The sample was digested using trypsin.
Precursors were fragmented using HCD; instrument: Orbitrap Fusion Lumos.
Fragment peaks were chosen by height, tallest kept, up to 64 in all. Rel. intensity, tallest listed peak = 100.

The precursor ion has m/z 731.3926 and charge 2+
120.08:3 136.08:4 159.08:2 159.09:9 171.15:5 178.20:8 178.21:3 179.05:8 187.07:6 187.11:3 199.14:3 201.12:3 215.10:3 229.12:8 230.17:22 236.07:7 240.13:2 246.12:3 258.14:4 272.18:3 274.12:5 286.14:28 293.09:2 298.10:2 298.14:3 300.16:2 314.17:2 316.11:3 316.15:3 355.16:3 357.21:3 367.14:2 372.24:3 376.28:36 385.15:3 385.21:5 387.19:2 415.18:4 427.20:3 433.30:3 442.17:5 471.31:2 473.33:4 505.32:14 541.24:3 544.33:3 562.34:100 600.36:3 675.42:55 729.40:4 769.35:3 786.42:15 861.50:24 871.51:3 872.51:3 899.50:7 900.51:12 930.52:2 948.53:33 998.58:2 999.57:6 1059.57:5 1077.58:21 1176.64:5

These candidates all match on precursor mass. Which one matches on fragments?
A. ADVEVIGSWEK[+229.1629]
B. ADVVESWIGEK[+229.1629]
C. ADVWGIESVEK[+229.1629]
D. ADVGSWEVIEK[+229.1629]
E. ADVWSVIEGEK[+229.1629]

Answer: B
Series b and y, matched ions: 7 for A, 11 for B, 5 for C, 5 for D and 6 for E.

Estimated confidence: confident, 99%
Assigned peaks: {"y1": 376.28, "y2": 505.32, "y3": 562.34, "y4": 675.42, "y5": 861.50, "y6": 948.53, "y7": 1077.58, "y8": 1176.64, "b2": 187.07, "b3": 286.14, "b4": 385.21, "y3-H2O": 544.33, "y6-H2O": 930.52, "y7-H2O": 1059.57, "b7-H2O": 769.35, "a2": 159.08, "a3": 258.14, "a4": 357.21, "internal VV-CO": 171.15, "internal DV-CO": 187.11, "internal VV": 199.14, "internal VE-CO": 201.12, "internal DV": 215.10, "internal VE": 229.12, "internal SW-CO": 246.12, "internal SW": 274.12, "internal VES-H2O": 298.14, "internal IGE": 300.16, "internal DVV": 314.17, "internal VES": 316.15, "imm(W)": 159.09, "intact tag": 230.17}